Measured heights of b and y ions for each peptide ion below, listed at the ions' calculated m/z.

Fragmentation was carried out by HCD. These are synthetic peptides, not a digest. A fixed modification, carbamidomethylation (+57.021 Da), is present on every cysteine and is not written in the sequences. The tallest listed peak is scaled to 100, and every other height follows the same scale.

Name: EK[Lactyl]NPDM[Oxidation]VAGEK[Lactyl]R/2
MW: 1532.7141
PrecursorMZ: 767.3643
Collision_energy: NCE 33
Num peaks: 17
175.119 28 y(1)
330.166 56 b(2)
375.235 42 y(2)
439.724 3 y(7) 2+
444.209 40 b(3)
497.237 4 y(8) 2+
504.278 9 y(3)
545.763 49 y(9) 2+
561.299 70 y(4)
602.785 10 y(10) 2+
632.336 99 y(5)
731.405 43 y(6)
878.440 32 y(7)
902.392 3 b(7)
993.467 19 y(8)
1090.520 100 y(9)
1204.563 40 y(10)

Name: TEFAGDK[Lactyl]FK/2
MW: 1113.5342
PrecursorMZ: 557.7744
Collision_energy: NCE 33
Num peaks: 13
147.113 8 y(1)
231.098 81 b(2)
294.181 12 y(2)
369.195 1 y(6) 2+
378.166 9 b(3)
442.729 2 y(7) 2+
494.297 21 y(3)
506.225 1 b(5)
609.324 8 y(4)
666.346 61 y(5)
737.383 65 y(6)
884.451 100 y(7)
1013.494 3 y(8)

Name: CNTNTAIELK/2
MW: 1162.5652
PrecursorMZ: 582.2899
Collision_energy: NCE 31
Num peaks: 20
147.113 98 y(1)
260.197 100 y(2)
275.081 79 b(2)
287.184 1 y(5) 2+
376.129 31 b(3)
389.239 69 y(3)
394.729 1 y(7) 2+
445.253 1 y(8) 2+
490.171 5 b(4)
502.324 38 y(4)
573.361 32 y(5)
591.219 3 b(5)
662.256 6 b(6)
674.408 58 y(6)
775.340 2 b(7)
788.451 50 y(7)
889.499 93 y(8)
904.383 1 b(8)
1003.542 19 y(9)
1017.467 1 b(9)

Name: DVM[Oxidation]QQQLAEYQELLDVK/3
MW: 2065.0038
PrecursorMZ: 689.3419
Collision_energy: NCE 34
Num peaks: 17
147.113 92 y(1)
215.103 37 b(2)
246.181 100 y(2)
361.208 69 y(3)
362.138 48 b(3)
474.292 43 y(4)
490.197 37 b(4)
587.376 67 y(5)
618.255 44 b(5)
716.419 71 y(6)
746.314 96 b(6)
844.477 65 y(7)
859.398 25 b(7)
1007.541 82 y(8)
1059.478 20 b(9)
1136.583 53 y(9)
1207.620 58 y(10)

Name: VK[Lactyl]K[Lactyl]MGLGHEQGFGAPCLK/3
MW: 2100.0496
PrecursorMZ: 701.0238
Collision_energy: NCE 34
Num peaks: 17
147.113 36 y(1)
260.197 33 y(2)
300.192 100 b(2)
500.308 47 b(3)
562.792 4 b(9) 2+
631.348 5 b(4)
645.339 16 y(6)
650.809 34 y(12) 2+
735.862 10 y(14) 2+
757.377 6 b(13) 2+
801.454 6 b(6)
849.429 20 y(8)
921.437 11 b(16) 2+
1124.577 10 b(9)
1252.635 6 b(10)
1300.610 8 y(12)
1584.784 5 b(14)

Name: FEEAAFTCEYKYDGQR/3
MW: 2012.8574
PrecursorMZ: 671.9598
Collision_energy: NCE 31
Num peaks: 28
175.119 24 y(1)
277.118 100 b(2)
360.199 63 y(3)
383.696 1 y(6) 2+
406.161 28 b(3)
465.227 3 y(7) 2+
475.226 20 y(4)
477.198 7 b(4)
529.749 2 y(8) 2+
548.235 6 b(5)
609.764 16 y(9) 2+
638.289 36 y(5)
660.288 40 y(10) 2+
695.304 2 b(6)
733.822 42 y(11) 2+
766.384 22 y(6)
769.341 34 y(12) 2+
804.859 51 y(13) 2+
856.351 1 b(14) 2+
869.380 49 y(14) 2+
929.448 22 y(7)
933.902 16 y(15) 2+
1058.490 21 y(8)
1218.521 20 y(9)
1248.488 1 b(10)
1319.568 21 y(10)
1466.637 5 y(11)
1537.674 1 y(12)

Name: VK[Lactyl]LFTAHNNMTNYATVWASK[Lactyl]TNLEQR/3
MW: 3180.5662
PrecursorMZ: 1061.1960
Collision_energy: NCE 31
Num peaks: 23
175.119 23 y(1)
300.192 81 b(2)
303.178 36 y(2)
413.276 24 b(3)
432.220 53 y(3)
545.304 15 y(4)
652.833 32 y(10) 2+
659.347 29 y(5)
722.356 18 b(12) 2+
760.395 71 y(6)
803.888 14 b(13) 2+
869.488 5 b(7)
960.511 39 y(7)
1032.504 31 b(17) 2+
1047.543 100 y(8)
1068.023 2 b(18) 2+
1097.574 4 b(9)
1118.580 92 y(9)
1304.659 78 y(10)
1329.662 19 b(11)
1403.728 4 y(11)
1443.705 7 b(12)
1606.768 21 b(13)